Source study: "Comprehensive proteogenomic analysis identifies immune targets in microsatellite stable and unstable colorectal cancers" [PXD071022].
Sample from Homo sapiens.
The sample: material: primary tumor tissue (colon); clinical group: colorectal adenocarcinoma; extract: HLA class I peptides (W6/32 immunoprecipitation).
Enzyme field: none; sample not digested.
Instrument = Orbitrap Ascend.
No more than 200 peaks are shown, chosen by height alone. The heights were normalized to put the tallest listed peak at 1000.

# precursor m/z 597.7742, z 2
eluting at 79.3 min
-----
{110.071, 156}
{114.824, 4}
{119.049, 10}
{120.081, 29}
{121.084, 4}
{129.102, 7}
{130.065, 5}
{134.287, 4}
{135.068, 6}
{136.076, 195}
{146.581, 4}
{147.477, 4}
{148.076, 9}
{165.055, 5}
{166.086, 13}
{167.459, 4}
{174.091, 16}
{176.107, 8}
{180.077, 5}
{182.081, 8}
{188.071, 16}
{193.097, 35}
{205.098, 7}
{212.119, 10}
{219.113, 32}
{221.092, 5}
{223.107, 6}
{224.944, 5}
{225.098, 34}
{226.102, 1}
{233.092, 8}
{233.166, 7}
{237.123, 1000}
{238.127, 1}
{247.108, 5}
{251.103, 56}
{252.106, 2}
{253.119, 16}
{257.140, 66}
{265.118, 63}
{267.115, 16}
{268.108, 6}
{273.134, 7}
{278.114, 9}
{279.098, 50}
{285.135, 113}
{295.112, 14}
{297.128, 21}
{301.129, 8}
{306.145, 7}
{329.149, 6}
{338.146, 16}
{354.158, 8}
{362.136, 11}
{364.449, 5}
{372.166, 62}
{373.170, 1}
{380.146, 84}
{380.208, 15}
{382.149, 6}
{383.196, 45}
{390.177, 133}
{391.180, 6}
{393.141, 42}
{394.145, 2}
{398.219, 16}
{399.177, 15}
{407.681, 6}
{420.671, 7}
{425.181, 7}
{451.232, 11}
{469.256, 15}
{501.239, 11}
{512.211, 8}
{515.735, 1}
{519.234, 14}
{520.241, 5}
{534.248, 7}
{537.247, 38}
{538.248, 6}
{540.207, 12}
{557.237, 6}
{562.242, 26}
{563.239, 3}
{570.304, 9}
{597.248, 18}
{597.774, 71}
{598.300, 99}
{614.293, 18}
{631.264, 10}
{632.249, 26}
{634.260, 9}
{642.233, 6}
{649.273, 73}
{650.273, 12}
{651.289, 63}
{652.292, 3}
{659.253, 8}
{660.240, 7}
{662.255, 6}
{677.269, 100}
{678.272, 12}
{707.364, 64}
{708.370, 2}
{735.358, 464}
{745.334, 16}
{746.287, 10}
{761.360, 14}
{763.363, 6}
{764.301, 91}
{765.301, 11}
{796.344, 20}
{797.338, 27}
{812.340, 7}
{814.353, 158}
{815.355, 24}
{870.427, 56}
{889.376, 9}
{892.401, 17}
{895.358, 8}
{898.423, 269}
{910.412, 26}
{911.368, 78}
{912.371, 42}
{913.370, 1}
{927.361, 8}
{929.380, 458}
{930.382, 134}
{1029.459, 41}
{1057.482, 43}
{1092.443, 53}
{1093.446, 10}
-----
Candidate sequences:
1. HFIAEHYMF [high, 99%]
Precursor mass error: +0.9 ppm | Backbone bonds with an ion: 7 of 8 | Neutral mass: 1193.534 Da | Stretches of unproven order: E5-H6
Fragment ions: 110.071 imm. H, 120.081 imm. F, 121.084 imm. F iso1, 136.076 imm. Y, 148.076 y1-H2O+, 166.086 y1+, 257.140 a2+, 285.135 b2+, 297.128 y2+, 338.146 int(AEH), 380.208 b3-H2O+, 398.219 b3+, 451.232 int(IAEH), 469.256 b4+, 597.774 parent++, 707.364 a6+, 708.370 a6+ iso1, 735.358 b6+, 870.427 a7+, 892.401 y7-H2O+, 898.423 b7+, 910.412 y7+, 1029.459 b8+, 1057.482 y8+
Probably mixed in: TYDYNFHSF [z=2] - 253.119 y2+, 265.118 b2+, 380.146 b3+, 390.177 y3+, 537.247 y4+, 651.289 y5+, 814.353 y6+, 929.380 y7+, 1092.443 y8+